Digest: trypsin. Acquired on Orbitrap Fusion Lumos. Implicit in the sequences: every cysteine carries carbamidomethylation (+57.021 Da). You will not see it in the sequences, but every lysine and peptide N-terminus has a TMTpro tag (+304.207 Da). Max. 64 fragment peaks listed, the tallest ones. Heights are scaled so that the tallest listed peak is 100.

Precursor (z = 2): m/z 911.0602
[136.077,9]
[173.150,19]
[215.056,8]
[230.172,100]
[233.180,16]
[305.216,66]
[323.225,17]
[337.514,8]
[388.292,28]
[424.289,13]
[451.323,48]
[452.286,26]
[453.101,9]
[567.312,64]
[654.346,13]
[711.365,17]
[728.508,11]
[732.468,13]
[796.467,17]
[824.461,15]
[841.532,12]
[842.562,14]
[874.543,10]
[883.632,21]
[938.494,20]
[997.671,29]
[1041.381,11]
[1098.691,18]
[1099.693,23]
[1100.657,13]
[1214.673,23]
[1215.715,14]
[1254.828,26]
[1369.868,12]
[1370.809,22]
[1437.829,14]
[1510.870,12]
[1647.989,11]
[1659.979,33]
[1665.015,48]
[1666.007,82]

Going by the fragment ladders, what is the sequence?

The neutral mass is 1820.106 Da for the 2+ precursor at m/z 911.0602.

y series, C-terminal end first, starting from the mass of water plus a proton (19.018):
y1 451.323: +432.305 = K(+304.21)
y2 883.632: +432.309 = K(+304.21)
y3 997.671: +114.039 = N
Going from the last y ion to the whole peptide (MH+): 823.44 = an unresolved gap

From a start of one proton (1.007), the b ions read from the N-terminal end:
b1 452.286: +451.279 = F with the terminal +304.21
b2 567.312: +115.026 = D
b3 654.346: +87.034 = S
b4 711.365: +57.019 = G
b5 824.461: +113.096 = L/I
b6 938.494: +114.033 = N
b7 1370.809: +432.315 = K(+304.21)
The gap from the last b ion to the whole peptide (MH+, less water) is 432.29, which corresponds to K(+304.21)

The peptide assignment is FDSGLNKK, for which the calculated mass is 1820.098 Da. Caveat: nothing in these steps tells L from I.

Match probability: 0.99
Assignments:
  305.22 tag ion
  424.29 a1+
  451.32 y1+
  452.29 b1+
  567.31 b2+
  654.35 b3+
  711.37 b4+
  824.46 b5+
  883.63 y2+
  938.49 b6+
  997.67 y3+
  1370.81 b7+